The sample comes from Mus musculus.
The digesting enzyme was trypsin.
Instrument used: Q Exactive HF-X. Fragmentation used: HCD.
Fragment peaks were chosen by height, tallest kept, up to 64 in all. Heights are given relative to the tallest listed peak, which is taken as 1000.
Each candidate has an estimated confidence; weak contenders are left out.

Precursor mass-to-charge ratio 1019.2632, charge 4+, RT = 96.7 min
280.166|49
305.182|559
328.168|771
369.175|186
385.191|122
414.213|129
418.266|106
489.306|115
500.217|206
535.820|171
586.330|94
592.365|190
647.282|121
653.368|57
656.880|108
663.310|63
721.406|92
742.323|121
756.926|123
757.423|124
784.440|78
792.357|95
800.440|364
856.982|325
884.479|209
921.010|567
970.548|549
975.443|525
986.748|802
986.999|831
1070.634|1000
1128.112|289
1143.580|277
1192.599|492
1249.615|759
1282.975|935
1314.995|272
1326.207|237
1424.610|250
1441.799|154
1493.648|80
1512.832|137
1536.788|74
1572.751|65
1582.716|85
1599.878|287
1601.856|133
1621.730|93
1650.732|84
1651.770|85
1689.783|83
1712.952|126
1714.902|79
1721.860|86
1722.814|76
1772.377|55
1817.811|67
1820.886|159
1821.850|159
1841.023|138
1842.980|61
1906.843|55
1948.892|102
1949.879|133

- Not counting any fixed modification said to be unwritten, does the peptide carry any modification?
  No, none to report.

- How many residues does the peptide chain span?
  It contains 36 residues.

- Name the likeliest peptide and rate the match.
  MPVGDFFEERDTPEGLQWVQLSAEEIPSRIQAITGK, probability 99%

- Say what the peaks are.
  305.182 (y3), 418.266 (y4), 489.306 (y5), 1070.634 (y10), 535.820 (y10++), 592.365 (y11++), 656.880 (y12++), 1441.799 (y13), 721.406 (y13++), 1512.832 (y14), 756.926 (y14++), 1599.878 (y15), 800.440 (y15++), 1712.952 (y16), 856.982 (y16++), 1841.023 (y17), 921.010 (y17++), 970.548 (y18++), 1249.615 (y33+++), 1314.995 (y35+++), 328.168 (b3), 385.191 (b4), 500.217 (b5), 647.282 (b6), 1424.610 (b12), 1650.732 (b14), 1948.892 (b17), 369.175 (PVGD internal), 414.213 (QWV internal), 663.310 (PVGDFF internal), 757.423 (y14++ isotope), 1949.879 (b17 isotope)

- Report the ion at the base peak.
  m/z 1070.634 corresponds to y10, i.e. the last 10 residues (PSRIQAITGK), charge 1+.